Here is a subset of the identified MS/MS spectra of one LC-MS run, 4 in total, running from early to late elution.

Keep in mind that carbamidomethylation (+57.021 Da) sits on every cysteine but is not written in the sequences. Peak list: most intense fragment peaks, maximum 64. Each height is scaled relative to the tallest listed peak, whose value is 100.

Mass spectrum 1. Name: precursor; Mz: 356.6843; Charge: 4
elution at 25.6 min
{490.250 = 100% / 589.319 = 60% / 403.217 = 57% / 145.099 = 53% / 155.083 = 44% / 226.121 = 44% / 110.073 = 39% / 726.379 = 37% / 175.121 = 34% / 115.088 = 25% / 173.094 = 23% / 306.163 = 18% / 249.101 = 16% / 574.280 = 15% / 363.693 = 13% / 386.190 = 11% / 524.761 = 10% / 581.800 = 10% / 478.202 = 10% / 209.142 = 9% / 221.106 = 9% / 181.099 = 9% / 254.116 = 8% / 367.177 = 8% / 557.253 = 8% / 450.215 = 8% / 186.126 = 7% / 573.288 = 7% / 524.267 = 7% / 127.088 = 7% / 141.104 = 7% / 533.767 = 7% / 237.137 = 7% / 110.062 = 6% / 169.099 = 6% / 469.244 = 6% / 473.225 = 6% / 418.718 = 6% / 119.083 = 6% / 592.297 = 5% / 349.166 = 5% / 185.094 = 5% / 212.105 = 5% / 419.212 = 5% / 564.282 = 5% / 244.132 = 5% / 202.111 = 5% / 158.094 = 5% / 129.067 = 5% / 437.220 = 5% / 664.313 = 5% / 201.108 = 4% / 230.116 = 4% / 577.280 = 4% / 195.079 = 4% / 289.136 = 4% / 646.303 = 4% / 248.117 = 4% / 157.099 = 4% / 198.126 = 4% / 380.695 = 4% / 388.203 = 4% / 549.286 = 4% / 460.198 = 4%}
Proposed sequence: ATAPQTQHVSPMR 0.99
Precursor error: +3.0 ppm | Cleavages seen: 9 of 12 | Measured neutral mass: 1422.708 Da | Order not shown by the fragments: A1-T2, P4-Q5, T6-Q7
Fragment annotation:
{490.250 = 100% y4 / 589.319 = 60% y5 / 403.217 = 57% y3 / 145.099 = 53% a2 / 155.083 = 44% b2-H2O / 226.121 = 44% b3-H2O / 110.073 = 39% Imm-H / 726.379 = 37% y6 / 175.121 = 34% y1 / 115.088 = 25% ? / 173.094 = 23% b2 / 306.163 = 18% y2 / 249.101 = 16% ? / 574.280 = 15% ? / 363.693 = 13% y6^2+ / 386.190 = 11% y3-NH3 / 524.761 = 10% ? / 581.800 = 10% y10-H2O^2+ / 478.202 = 10% ? / 209.142 = 9% internal HV-CO / 221.106 = 9% ? / 181.099 = 9% ? / 254.116 = 8% ? / 367.177 = 8% internal TQH / 557.253 = 8% ? / 450.215 = 8% ? / 186.126 = 7% ? / 573.288 = 7% ? / 524.267 = 7% ? / 127.088 = 7% ? / 141.104 = 7% internal AP-CO / 533.767 = 7% y9-NH3^2+ / 237.137 = 7% internal HV / 110.062 = 6% ? / 169.099 = 6% internal AP / 469.244 = 6% b5 / 473.225 = 6% y4-NH3 / 418.718 = 6% y7-H2O^2+ / 119.083 = 6% ? / 592.297 = 5% ? / 349.166 = 5% internal TQH-H2O / 185.094 = 5% internal SP / 212.105 = 5% internal QT-H2O / 419.212 = 5% y7-NH3^2+ / 564.282 = 5% ? / 244.132 = 5% b3 / 202.111 = 5% y3^2+ / 158.094 = 5% y1-NH3 / 129.067 = 5% ? / 437.220 = 5% ? / 664.313 = 5% ? / 201.108 = 4% ? / 230.116 = 4% internal QT / 577.280 = 4% ? / 195.079 = 4% ? / 289.136 = 4% y2-NH3 / 646.303 = 4% ? / 248.117 = 4% ? / 157.099 = 4% internal SP-CO / 198.126 = 4% ? / 380.695 = 4% ? / 388.203 = 4% ? / 549.286 = 4% ? / 460.198 = 4% ?}

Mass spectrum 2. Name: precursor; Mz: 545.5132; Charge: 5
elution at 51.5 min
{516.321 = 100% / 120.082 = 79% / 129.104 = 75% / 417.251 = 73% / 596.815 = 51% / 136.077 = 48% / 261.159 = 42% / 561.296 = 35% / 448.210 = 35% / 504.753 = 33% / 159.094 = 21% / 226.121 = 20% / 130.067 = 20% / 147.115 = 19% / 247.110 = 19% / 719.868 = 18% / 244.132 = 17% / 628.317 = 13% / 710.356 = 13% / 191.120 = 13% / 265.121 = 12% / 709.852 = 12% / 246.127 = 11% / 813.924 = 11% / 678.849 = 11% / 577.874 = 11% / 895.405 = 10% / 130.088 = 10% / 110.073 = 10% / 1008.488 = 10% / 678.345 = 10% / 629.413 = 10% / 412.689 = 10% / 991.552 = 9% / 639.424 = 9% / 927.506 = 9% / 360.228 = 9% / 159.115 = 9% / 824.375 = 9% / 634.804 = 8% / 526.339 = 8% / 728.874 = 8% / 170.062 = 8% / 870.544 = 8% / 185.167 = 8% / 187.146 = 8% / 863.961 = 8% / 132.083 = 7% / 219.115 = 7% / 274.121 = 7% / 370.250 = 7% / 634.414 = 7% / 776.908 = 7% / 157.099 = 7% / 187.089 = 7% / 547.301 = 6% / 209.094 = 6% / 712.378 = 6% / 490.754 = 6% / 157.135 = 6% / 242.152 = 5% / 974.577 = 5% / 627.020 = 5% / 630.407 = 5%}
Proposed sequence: N[Deamidated]GQTREHALLAYTLGVKQLIVGVNK 0.95
Precursor error: +6.1 ppm | Cleavages seen: 16 of 24 | Measured neutral mass: 2722.530 Da | Order not shown by the fragments: N1-H7, V16-K17, Q18-L19
Fragment annotation:
{516.321 = 100% y5 / 120.082 = 79% ? / 129.104 = 75% y1-H2O / 417.251 = 73% y4 / 596.815 = 51% b11^2+ / 136.077 = 48% Imm-Y / 261.159 = 42% y2 / 561.296 = 35% b10^2+ / 448.210 = 35% b8^2+ / 504.753 = 33% b9^2+ / 159.094 = 21% ? / 226.121 = 20% ? / 130.067 = 20% ? / 147.115 = 19% y1 / 247.110 = 19% internal YT-H2O / 719.868 = 18% b13-H2O^2+ / 244.132 = 17% y2-NH3 / 628.317 = 13% ? / 710.356 = 13% ? / 191.120 = 13% ? / 265.121 = 12% internal YT / 709.852 = 12% ? / 246.127 = 11% ? / 813.924 = 11% b15^2+ / 678.849 = 11% b12^2+ iso1 / 577.874 = 11% y11^2+ / 895.405 = 10% b8 / 130.088 = 10% y1-NH3 / 110.073 = 10% Imm-H / 1008.488 = 10% b9 / 678.345 = 10% b12^2+ / 629.413 = 10% y6 / 412.689 = 10% b7^2+ / 991.552 = 9% ? / 639.424 = 9% ? / 927.506 = 9% b17^2+ / 360.228 = 9% y3 / 159.115 = 9% ? / 824.375 = 9% b7 / 634.804 = 8% ? / 526.339 = 8% ? / 728.874 = 8% b13^2+ / 170.062 = 8% ? / 870.544 = 8% y8 / 185.167 = 8% ? / 187.146 = 8% ? / 863.961 = 8% ? / 132.083 = 7% ? / 219.115 = 7% ? / 274.121 = 7% ? / 370.250 = 7% internal KQL / 634.414 = 7% y12^2+ / 776.908 = 7% b14-NH3^2+ / 157.099 = 7% internal GV / 187.089 = 7% ? / 547.301 = 6% ? / 209.094 = 6% ? / 712.378 = 6% ? / 490.754 = 6% ? / 157.135 = 6% ? / 242.152 = 5% internal QL / 974.577 = 5% ? / 627.020 = 5% ? / 630.407 = 5% ?}

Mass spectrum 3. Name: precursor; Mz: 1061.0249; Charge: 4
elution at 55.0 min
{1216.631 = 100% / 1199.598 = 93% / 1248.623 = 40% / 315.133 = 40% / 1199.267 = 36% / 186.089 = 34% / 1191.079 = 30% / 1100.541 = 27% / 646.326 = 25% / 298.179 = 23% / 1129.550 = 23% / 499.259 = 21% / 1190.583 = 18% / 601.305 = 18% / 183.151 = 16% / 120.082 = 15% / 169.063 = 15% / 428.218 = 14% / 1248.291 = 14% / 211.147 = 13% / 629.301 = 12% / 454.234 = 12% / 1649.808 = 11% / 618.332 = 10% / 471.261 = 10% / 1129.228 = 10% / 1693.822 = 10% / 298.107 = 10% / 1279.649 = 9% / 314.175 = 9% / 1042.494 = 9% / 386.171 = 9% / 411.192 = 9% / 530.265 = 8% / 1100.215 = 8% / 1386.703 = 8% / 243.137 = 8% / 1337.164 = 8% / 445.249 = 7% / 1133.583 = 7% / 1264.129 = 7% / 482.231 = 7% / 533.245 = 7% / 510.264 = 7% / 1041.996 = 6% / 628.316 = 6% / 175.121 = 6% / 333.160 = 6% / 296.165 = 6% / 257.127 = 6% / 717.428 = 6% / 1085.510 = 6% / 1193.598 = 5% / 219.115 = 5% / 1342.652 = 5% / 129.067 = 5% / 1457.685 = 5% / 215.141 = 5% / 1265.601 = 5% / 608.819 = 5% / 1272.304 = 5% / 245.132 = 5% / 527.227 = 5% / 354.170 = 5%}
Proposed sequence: GQELAFPLSPDWQVDYESYTWRKLDPGSEETQTLVR 0.90
Precursor error: +7.4 ppm | Cleavages seen: 14 of 35 | Measured neutral mass: 4240.070 Da | Order not shown by the fragments: G1-Q2, P7-L8, P10-Q13, Y16-E17, S18-D25, P26-E30, T31-V35
Fragment annotation:
{1216.631 = 100% y11 / 1199.598 = 93% y11-NH3 / 1248.623 = 40% y31^3+ iso1 / 315.133 = 40% b3 / 1199.267 = 36% y30^3+ / 186.089 = 34% b2 / 1191.079 = 30% ? / 1100.541 = 27% y27^3+ iso1 / 646.326 = 25% b6 / 298.179 = 23% internal PLS / 1129.550 = 23% ? / 499.259 = 21% b5 / 1190.583 = 18% ? / 601.305 = 18% ? / 183.151 = 16% internal PL-CO / 120.082 = 15% Imm-F / 169.063 = 15% b2-NH3 / 428.218 = 14% b4 / 1248.291 = 14% y31^3+ / 211.147 = 13% internal PL / 629.301 = 12% b6-NH3 / 454.234 = 12% ? / 1649.808 = 11% y27^2+ / 618.332 = 10% a6 / 471.261 = 10% a5 / 1129.228 = 10% y28^3+ / 1693.822 = 10% ? / 298.107 = 10% b3-NH3 / 1279.649 = 9% y21^2+ / 314.175 = 9% internal ELA / 1042.494 = 9% ? / 386.171 = 9% ? / 411.192 = 9% b4-NH3 / 530.265 = 8% ? / 1100.215 = 8% y27^3+ / 1386.703 = 8% y23^2+ / 243.137 = 8% internal EL / 1337.164 = 8% y22^2+ / 445.249 = 7% internal FPLS / 1133.583 = 7% y19^2+ / 1264.129 = 7% ? / 482.231 = 7% b5-NH3 / 533.245 = 7% ? / 510.264 = 7% internal PLSPD / 1041.996 = 6% ? / 628.316 = 6% b6-H2O / 175.121 = 6% y1 / 333.160 = 6% ? / 296.165 = 6% internal ELA-H2O / 257.127 = 6% ? / 717.428 = 6% y6 / 1085.510 = 6% ? / 1193.598 = 5% ? / 219.115 = 5% internal AF / 1342.652 = 5% ? / 129.067 = 5% ? / 1457.685 = 5% ? / 215.141 = 5% internal TL / 1265.601 = 5% ? / 608.819 = 5% y11^2+ / 1272.304 = 5% ? / 245.132 = 5% internal FP / 527.227 = 5% ? / 354.170 = 5% ?}

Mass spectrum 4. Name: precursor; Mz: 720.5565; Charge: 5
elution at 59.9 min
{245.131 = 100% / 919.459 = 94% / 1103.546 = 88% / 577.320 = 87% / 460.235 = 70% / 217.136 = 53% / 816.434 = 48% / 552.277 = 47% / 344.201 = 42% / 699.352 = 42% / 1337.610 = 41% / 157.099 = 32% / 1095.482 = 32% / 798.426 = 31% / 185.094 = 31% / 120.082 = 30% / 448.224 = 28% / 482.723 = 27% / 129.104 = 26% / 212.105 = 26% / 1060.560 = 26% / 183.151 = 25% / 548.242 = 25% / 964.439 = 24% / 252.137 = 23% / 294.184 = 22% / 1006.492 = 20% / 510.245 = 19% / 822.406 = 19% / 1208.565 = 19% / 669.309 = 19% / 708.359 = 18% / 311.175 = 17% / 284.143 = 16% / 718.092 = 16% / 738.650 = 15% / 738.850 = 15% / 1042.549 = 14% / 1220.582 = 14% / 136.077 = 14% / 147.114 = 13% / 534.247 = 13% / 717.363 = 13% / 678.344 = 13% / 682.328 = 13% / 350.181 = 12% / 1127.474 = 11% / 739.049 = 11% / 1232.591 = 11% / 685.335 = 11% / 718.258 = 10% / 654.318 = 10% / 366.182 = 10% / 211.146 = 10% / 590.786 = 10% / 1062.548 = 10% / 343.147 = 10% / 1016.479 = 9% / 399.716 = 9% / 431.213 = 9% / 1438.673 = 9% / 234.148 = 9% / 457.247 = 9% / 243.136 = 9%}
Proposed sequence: IGYNPATVPFVPISGWHGDNMLEPSPNMPWFK 0.90
Precursor error: +6.9 ppm | Cleavages seen: 14 of 31 | Measured neutral mass: 3597.746 Da | Order not shown by the fragments: I1-N4, P5-T7, P9-F10, P12-L22, P29-W30
Fragment annotation:
{245.131 = 100% internal PF / 919.459 = 94% y7 / 1103.546 = 88% y9 / 577.320 = 87% y4 / 460.235 = 70% y7^2+ / 217.136 = 53% internal PF-CO / 816.434 = 48% b8 / 552.277 = 47% y9^2+ / 344.201 = 42% internal VPF / 699.352 = 42% b7-H2O / 1337.610 = 41% ? / 157.099 = 32% internal PS-CO / 1095.482 = 32% ? / 798.426 = 31% b8-H2O / 185.094 = 31% internal PS / 120.082 = 30% Imm-F / 448.224 = 28% b4 / 482.723 = 27% ? / 129.104 = 26% y1-H2O / 212.105 = 26% internal NP / 1060.560 = 26% b10 / 183.151 = 25% internal PI-CO / 548.242 = 25% ? / 964.439 = 24% ? / 252.137 = 23% ? / 294.184 = 22% y2 / 1006.492 = 20% y8 / 510.245 = 19% ? / 822.406 = 19% y6 / 1208.565 = 19% ? / 669.309 = 19% ? / 708.359 = 18% y5 / 311.175 = 17% ? / 284.143 = 16% internal PW / 718.092 = 16% ? / 738.650 = 15% ? / 738.850 = 15% ? / 1042.549 = 14% b10-H2O / 1220.582 = 14% y21^2+ / 136.077 = 14% Imm-Y / 147.114 = 13% y1 / 534.247 = 13% ? / 717.363 = 13% b7 / 678.344 = 13% internal PISGWH / 682.328 = 13% ? / 350.181 = 12% ? / 1127.474 = 11% ? / 739.049 = 11% ? / 1232.591 = 11% y10 / 685.335 = 11% ? / 718.258 = 10% ? / 654.318 = 10% ? / 366.182 = 10% ? / 211.146 = 10% internal PI / 590.786 = 10% ? / 1062.548 = 10% ? / 343.147 = 10% internal PNM / 1016.479 = 9% ? / 399.716 = 9% ? / 431.213 = 9% internal PWF / 1438.673 = 9% ? / 234.148 = 9% ? / 457.247 = 9% ? / 243.136 = 9% internal LE}

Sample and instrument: The sample is from Homo sapiens. Proteins were digested with trypsin. Fragment ions were generated by HCD.